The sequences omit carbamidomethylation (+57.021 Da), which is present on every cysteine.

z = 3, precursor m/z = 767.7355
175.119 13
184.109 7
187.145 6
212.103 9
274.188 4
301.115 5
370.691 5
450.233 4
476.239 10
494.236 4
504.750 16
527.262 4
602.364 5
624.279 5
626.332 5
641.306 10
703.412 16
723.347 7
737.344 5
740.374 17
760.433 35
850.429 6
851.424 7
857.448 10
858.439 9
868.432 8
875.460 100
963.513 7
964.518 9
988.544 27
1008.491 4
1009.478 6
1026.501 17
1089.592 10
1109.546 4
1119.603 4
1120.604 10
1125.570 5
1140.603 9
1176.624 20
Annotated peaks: 175.12 y1 | 184.11 a2 | 212.10 b2 | 274.19 y2 | 494.24 b5 | 527.26 int PPNAF | 602.36 y5 | 624.28 b6-17 | 626.33 int PPNAFV | 641.31 b6 | 703.41 y6 | 723.35 b7-17 | 740.37 b7 | 760.43 y7 | 850.43 b8-18 | 857.45 y8-18 | 858.44 y8-17 | 868.43 b8 | 875.46 y8 | 988.54 y9 | 1008.49 b10-18 | 1009.48 b10-17 | 1026.50 b10 | 1089.59 y10 | 1125.57 b11 | 1176.62 y11
Hits: {"NPPNAFVQTGVSTIDGTNTLVR": "99%"}
Chemical formula: C99H161N29O34
Explained intensity: 78%
Bonds covered: 15 of 21
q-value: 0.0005
Protein: A-type ATP synthase subunit B (atpB, Q6LYE6)
Residues: 127-148
Species: Methanococcus maripaludis
Likely also present: DQGLGVLLTADSTSR, 2+, precursor 766.90. Ions: 301.12 b3 | 450.23 y4 | 737.34 y7 | 963.51 y9 | 1119.60 y11

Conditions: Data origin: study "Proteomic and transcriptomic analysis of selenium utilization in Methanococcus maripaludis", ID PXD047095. Organism(s): Methanococcus maripaludis. Sample details: strain: JJ (DSM 2067); genome: CP026606; material: cells; medium: McSe medium. The peptides result from digestion with trypsin. Spectra from Q Exactive, fragmentation method HCD.